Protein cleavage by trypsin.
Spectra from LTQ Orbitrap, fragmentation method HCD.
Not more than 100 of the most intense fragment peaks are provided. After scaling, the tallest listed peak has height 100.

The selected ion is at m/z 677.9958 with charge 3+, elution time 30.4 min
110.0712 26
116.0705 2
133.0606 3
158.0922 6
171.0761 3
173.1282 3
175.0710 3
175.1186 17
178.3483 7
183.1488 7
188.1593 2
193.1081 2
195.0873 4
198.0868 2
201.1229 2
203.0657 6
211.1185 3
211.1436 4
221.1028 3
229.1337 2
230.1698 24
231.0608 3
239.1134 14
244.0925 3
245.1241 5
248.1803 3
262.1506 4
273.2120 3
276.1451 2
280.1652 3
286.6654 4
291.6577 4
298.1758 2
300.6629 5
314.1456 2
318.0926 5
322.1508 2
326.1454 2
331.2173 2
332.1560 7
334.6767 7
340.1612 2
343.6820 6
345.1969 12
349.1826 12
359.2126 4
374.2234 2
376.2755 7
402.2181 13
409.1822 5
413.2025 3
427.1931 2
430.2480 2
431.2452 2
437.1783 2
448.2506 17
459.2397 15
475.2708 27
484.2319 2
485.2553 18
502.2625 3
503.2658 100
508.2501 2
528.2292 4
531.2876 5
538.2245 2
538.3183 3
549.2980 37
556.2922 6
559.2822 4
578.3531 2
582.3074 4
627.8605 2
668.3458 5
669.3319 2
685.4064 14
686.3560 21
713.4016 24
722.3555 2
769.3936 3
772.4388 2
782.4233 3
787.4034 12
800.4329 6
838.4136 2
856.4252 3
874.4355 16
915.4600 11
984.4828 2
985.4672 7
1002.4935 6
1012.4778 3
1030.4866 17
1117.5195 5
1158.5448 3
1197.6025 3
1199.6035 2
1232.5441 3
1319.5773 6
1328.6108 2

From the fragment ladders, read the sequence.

At charge 3+, a precursor m/z of 677.9958 gives a neutral mass of 2030.966 Da.

Series: y; read from: C-terminus; start: water plus a proton (19.018):
y1 175.1186: +156.1008 = R
y2 262.1506: +87.0320 = S
y3 349.1826: +87.0320 = S
y4 448.2506: +99.0680 = V
y5 549.2980: +101.0474 = T
y6 686.3560: +137.0580 = H
y7 787.4034: +101.0474 = T
y8 874.4355: +87.0321 = S
y9 1002.4935: +128.0580 = Q
y10 1117.5195: +115.0260 = D
y11 1232.5441: +115.0246 = D
y12 1319.5773: +87.0332 = S
From the final y ion to the whole peptide (MH+): 712.40 = a stretch of undetermined residues

b ladder (N-terminus first), start = proton (1.007):
b1 345.1969: +344.1896 = D with the terminal +229.16
b2 402.2181: +57.0212 = G
b3 503.2658: +101.0477 = T
b5 713.4016: +210.1358 = a gap that could be L/I + P
b6 800.4329: +87.0313 = S
b7 915.4600: +115.0271 = D
b8 1030.4866: +115.0266 = D
b9 1158.5448: +128.0582 = Q

From these steps alone: (+229.16)-DGT{210.1358}SDDQSTHTVSSR.

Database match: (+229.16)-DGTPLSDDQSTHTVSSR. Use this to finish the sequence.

210.1358 = PL (calculated 210.137)
The peptide's calculated mass is 2030.971 Da.

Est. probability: 0.99
Annotated peaks: 175.1186: y1+ +R | 262.1506: y2+ +S | 349.1826: y3+ +S | 448.2506: y4+ +V | 549.2980: y5+ +T | 686.3560: y6+ +H | 343.6820: y6++ | 787.4034: y7+ +T | 874.4355: y8+ +S | 1002.4935: y9+ +Q | 1117.5195: y10+ +D | 1232.5441: y11+ +D | 1319.5773: y12+ +S | 345.1969: b1+ +(+229.16)-D | 402.2181: b2+ +G | 503.2658: b3+ +T | 713.4016: b5+ +PL | 800.4329: b6+ +S | 915.4600: b7+ +D | 1030.4866: b8+ +D | 1158.5448: b9+ +Q | 158.0922: y1-NH3+ | 245.1241: y2-NH3+ | 332.1560: y3-NH3+ | 531.2876: y5-H2O+ | 668.3458: y6-H2O+ | 669.3319: y6-NH3+ | 334.6767: y6-H2O++ | 769.3936: y7-H2O+ | 856.4252: y8-H2O+ | 984.4828: y9-H2O+ | 985.4672: y9-NH3+ | 485.2553: b3-H2O+ | 582.3074: b4-H2O+ | 782.4233: b6-H2O+ | 1012.4778: b8-H2O+ | 1328.6108: b11-H2O+ | 374.2234: a2+ | 475.2708: a3+ | 685.4064: a5+ | 772.4388: a6+ | 173.1282: int. LS-CO | 175.0710: int. SS | 183.1488: int. PL-CO | 201.1229: int. LS | 203.0657: int. SD | 211.1185: int. TH-CO | 211.1436: int. PL | 221.1028: int. TH-H2O | 231.0608: int. DD | 239.1134: int. TH | 244.0925: int. DQ | 280.1652: int. PLS-H2O | 298.1758: int. PLS | 318.0926: int. SDD | 322.1508: int. THT-H2O | 326.1454: int. STH | 340.1612: int. THT | 413.2025: int. PLSD | 427.1931: int. STHT | 528.2292: int. PLSDD | 110.0712: immonium H | 230.1698: whole tag